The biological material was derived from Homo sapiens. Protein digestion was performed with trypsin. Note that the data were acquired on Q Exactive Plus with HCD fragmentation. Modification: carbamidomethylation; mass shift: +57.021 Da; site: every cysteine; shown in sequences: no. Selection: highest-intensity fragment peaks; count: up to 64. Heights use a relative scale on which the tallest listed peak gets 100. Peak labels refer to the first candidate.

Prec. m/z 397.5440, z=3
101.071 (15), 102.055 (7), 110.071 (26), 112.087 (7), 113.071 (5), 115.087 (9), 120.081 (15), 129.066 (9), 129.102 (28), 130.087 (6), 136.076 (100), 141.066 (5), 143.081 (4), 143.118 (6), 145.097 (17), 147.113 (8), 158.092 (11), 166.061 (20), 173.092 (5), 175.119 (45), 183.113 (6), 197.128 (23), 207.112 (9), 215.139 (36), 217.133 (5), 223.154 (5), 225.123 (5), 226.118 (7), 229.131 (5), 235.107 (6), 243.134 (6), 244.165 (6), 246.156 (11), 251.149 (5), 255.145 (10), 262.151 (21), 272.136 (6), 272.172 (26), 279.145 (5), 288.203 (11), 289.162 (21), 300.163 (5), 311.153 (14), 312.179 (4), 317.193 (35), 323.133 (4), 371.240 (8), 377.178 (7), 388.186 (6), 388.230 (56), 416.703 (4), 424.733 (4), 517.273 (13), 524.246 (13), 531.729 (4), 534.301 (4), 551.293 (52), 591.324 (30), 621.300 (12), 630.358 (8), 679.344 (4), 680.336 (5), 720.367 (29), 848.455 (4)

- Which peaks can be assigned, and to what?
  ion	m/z
y1	175.119
y2	272.172
y3	371.240
y4	534.301
y5	591.324
y6	720.367
y7	848.455
y7^2+	424.733
y1-17	158.092
y2-17	255.145
y4-17	517.273
imm E	102.055
imm R-17	112.087
imm Y	136.076

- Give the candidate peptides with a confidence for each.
  LNDKEGYVPR
Estimated confidence: 99%